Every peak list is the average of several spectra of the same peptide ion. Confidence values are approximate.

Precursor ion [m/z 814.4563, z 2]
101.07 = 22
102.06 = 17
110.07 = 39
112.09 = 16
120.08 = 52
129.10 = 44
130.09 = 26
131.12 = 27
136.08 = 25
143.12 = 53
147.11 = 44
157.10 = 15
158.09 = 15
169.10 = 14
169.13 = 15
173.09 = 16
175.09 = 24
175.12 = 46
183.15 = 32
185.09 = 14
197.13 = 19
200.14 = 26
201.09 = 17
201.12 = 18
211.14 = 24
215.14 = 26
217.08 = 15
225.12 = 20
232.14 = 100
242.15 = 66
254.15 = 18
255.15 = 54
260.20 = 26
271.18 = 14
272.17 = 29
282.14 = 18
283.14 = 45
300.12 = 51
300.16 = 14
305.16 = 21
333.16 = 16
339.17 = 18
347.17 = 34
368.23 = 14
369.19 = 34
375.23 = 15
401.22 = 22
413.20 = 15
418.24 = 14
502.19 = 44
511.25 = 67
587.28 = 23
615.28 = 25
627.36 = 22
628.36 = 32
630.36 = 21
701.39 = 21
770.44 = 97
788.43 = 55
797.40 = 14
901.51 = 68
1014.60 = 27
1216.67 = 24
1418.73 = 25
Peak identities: y1 +K 147.11, y2 +L 260.20, y3 +D 375.23, y7 770.44, b2 +IQ 242.15, y1-H2O 129.10, y1-NH3 130.09, b2-NH3 225.12, b3-NH3 282.14, a3 271.18, int PAN 283.14, int PANLD 511.25, imm Q 101.07, imm F 120.08
Peptide call: IQGIGAGF[Deamidated]IPANLDLK
Posterior probability: 90%
PTMs: deamidation on F8 | Matched intensity: 29% | Backbone bonds with an ion: 5 of 15 | Protein: Cysteine synthase A (cysK, P0ABK5) | Position in protein: 227-242 | Order taken from the database: I1-Q2, G3-I9, P10-L13

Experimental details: The sample was prepared from Escherichia coli. The fragments were produced by HCD.